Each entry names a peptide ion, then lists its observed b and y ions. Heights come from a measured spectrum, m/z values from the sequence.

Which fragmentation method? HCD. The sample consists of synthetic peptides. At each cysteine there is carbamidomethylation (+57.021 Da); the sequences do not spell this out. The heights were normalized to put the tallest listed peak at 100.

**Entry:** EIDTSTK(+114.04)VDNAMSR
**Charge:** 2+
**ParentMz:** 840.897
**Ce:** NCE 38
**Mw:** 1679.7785
m/z | Relative intensity | annotation
:--- | :--- | :---
175.12 | 20 | y1
243.13 | 11 | b2
262.15 | 20 | y2
358.16 | 7 | b3
393.19 | 13 | y3
464.23 | 20 | y4
578.27 | 89 | y5
693.30 | 87 | y6
792.37 | 100 | y7
1034.50 | 52 | y8
1135.55 | 41 | y9
1222.58 | 56 | y10
1323.63 | 15 | y11
1438.66 | 16 | y12

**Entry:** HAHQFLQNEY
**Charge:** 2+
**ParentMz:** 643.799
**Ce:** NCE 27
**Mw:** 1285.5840
m/z | Relative intensity | annotation
:--- | :--- | :---
182.08 | 31 | y1
209.10 | 16 | b2
311.15 | 20 | b5^2
346.16 | 9 | b3
367.69 | 30 | b6^2
425.17 | 18 | y3
431.72 | 70 | b7^2
474.22 | 22 | b4
488.74 | 81 | b8^2
553.26 | 100 | b9^2
621.29 | 49 | b5
734.37 | 90 | b6
862.43 | 74 | b7
976.47 | 30 | b8
1105.52 | 14 | b9

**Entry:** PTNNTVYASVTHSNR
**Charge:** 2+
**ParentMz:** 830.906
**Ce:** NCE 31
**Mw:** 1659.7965
m/z | Relative intensity | annotation
:--- | :--- | :---
175.12 | 12 | y1
199.11 | 9 | b2
313.15 | 14 | b3
376.19 | 12 | y3
427.19 | 18 | b4
513.25 | 14 | y4
528.24 | 7 | b5
614.30 | 26 | y5
627.31 | 7 | b6
713.37 | 12 | y6
782.38 | 5 | y14^2
800.40 | 35 | y7
871.44 | 36 | y8
1034.50 | 100 | y9
1133.57 | 33 | y10
1234.62 | 15 | y11
1348.66 | 7 | y12
1462.70 | 8 | y13

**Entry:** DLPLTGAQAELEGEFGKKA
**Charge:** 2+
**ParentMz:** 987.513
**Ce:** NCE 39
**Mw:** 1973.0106
m/z | Relative intensity | annotation
:--- | :--- | :---
218.15 | 79 | y2
229.12 | 66 | b2
326.17 | 100 | b3
346.24 | 27 | y3
403.27 | 51 | y4
439.26 | 17 | b4
550.33 | 68 | y5
679.38 | 10 | y6
736.40 | 77 | y7
768.39 | 27 | y15^2
865.44 | 33 | y8
978.53 | 37 | y9
1107.57 | 28 | y10
1178.61 | 36 | y11
1306.66 | 9 | y12
1377.70 | 6 | y13
1434.72 | 11 | y14
1535.77 | 7 | y15

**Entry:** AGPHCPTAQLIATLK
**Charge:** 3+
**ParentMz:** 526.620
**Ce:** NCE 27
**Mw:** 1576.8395
m/z | Relative intensity | annotation
:--- | :--- | :---
129.07 | 4 | b2
147.11 | 8 | y1
260.20 | 9 | y2
273.19 | 5 | y5^2
310.63 | 4 | b6^2
329.73 | 7 | y6^2
361.16 | 36 | b7^2
361.24 | 15 | y3
363.18 | 4 | b4
393.76 | 6 | y7^2
396.68 | 29 | b8^2
429.28 | 3 | y8^2
432.28 | 47 | y4
460.71 | 64 | b9^2
517.25 | 25 | b10^2
523.21 | 17 | b5
528.33 | 3 | y10^2
545.37 | 100 | y5
573.79 | 4 | b11^2
609.31 | 2 | b12^2
620.26 | 2 | b6
658.45 | 97 | y6
676.87 | 1 | y12^2
721.31 | 26 | b7
725.40 | 7 | y13^2
753.91 | 2 | y14^2
786.51 | 51 | y7
792.35 | 41 | b8
857.55 | 28 | y8
920.40 | 41 | b9
1033.49 | 9 | b10

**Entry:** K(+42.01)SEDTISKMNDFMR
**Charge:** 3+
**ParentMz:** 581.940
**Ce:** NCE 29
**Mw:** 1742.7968
m/z | Relative intensity | annotation
:--- | :--- | :---
175.12 | 7 | y1
258.14 | 19 | b2
306.16 | 1 | y2
387.19 | 4 | b3
407.17 | 1 | y6^2
453.23 | 16 | y3
471.22 | 7 | y7^2
502.21 | 5 | b4
514.74 | 20 | y8^2
568.25 | 8 | y4
571.28 | 7 | y9^2
603.26 | 6 | b5
621.80 | 23 | y10^2
646.30 | 3 | b11^2
679.32 | 24 | y11^2
682.30 | 24 | y5
716.35 | 4 | b6
743.84 | 57 | y12^2
785.35 | 2 | b13^2
787.35 | 100 | y13^2
813.34 | 41 | y6
941.43 | 11 | y7
1028.47 | 31 | y8
1141.55 | 4 | y9

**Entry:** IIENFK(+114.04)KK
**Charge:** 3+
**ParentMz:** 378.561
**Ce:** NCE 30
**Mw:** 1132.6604
m/z | Relative intensity | annotation
:--- | :--- | :---
147.11 | 16 | y1
227.18 | 5 | b2
275.21 | 19 | y2
332.71 | 10 | y4^2
389.73 | 41 | y5^2
454.25 | 76 | y6^2
510.80 | 100 | y7^2
517.35 | 34 | y3
664.41 | 34 | y4
778.46 | 59 | y5
907.50 | 37 | y6

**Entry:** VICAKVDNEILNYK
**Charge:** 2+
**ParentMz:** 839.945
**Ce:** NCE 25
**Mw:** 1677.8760
m/z | Relative intensity | annotation
:--- | :--- | :---
310.18 | 14 | y2
373.19 | 29 | b3
424.22 | 29 | y3
671.39 | 29 | b6
733.87 | 100 | y12^2
790.41 | 29 | y13^2
1008.50 | 29 | y8
1107.57 | 29 | y9
1235.66 | 29 | y10
1255.67 | 14 | b11
1306.70 | 14 | y11

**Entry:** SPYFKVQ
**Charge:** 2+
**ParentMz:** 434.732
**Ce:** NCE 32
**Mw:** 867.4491
m/z | Relative intensity | annotation
:--- | :--- | :---
147.08 | 38 | y1
185.09 | 43 | b2
246.14 | 38 | y2
342.69 | 3 | y5^2
348.16 | 11 | b3
374.24 | 58 | y3
391.22 | 85 | y6^2
495.22 | 4 | b4
521.31 | 100 | y4
684.37 | 77 | y5
722.39 | 3 | b6
781.42 | 5 | y6

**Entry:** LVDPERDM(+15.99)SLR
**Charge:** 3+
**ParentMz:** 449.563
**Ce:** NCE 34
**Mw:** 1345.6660
m/z | Relative intensity | annotation
:--- | :--- | :---
175.12 | 21 | y1
213.16 | 12 | b2
328.19 | 4 | b3
375.24 | 4 | y3
397.20 | 4 | y6^2
461.72 | 2 | y7^2
510.25 | 100 | y8^2
522.27 | 4 | y4
567.76 | 21 | y9^2
617.30 | 10 | y10^2

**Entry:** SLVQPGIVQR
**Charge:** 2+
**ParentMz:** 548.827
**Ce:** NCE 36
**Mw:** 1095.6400
m/z | Relative intensity | annotation
:--- | :--- | :---
175.12 | 11 | y1
201.12 | 41 | b2
300.19 | 8 | b3
303.18 | 3 | y2
335.21 | 8 | y6^2
402.25 | 8 | y3
515.33 | 2 | y4
572.35 | 10 | y5
669.40 | 100 | y6
797.46 | 18 | y7
896.53 | 12 | y8

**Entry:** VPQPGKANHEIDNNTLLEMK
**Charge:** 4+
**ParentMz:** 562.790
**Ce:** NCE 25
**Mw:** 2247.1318
m/z | Relative intensity | annotation
:--- | :--- | :---
147.11 | 10 | y1
197.13 | 6 | b2
260.64 | 3 | y4^2
278.15 | 28 | y2
317.19 | 4 | y5^2
325.19 | 7 | b3
367.71 | 5 | y6^2
407.20 | 16 | y3
429.55 | 3 | b12^3
467.57 | 7 | b13^3
505.58 | 26 | b14^3
520.28 | 100 | y4
524.26 | 33 | y13^3
529.77 | 10 | b10^2
539.27 | 32 | y9^2
586.31 | 8 | b11^2
633.36 | 92 | y5
643.83 | 11 | b12^2
700.85 | 45 | b13^2
701.35 | 33 | b19^3
717.03 | 5 | y19^3
734.41 | 24 | y6
757.87 | 66 | b14^2
808.39 | 28 | b15^2
848.45 | 3 | y7
864.94 | 5 | b16^2
921.48 | 3 | b17^2
962.50 | 4 | y8
986.00 | 2 | b18^2

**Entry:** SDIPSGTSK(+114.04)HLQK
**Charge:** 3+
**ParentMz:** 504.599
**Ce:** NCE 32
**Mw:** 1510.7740
m/z | Relative intensity | annotation
:--- | :--- | :---
147.11 | 5 | y1
203.07 | 16 | b2
275.17 | 6 | y2
316.15 | 4 | b3
388.26 | 5 | y3
478.27 | 2 | y7^2
506.78 | 8 | y8^2
525.31 | 7 | y4
550.30 | 22 | y9^2
598.82 | 100 | y10^2
655.36 | 5 | y11^2
767.45 | 2 | y5
854.48 | 5 | y6
955.53 | 3 | y7
1012.55 | 8 | y8
1099.59 | 10 | y9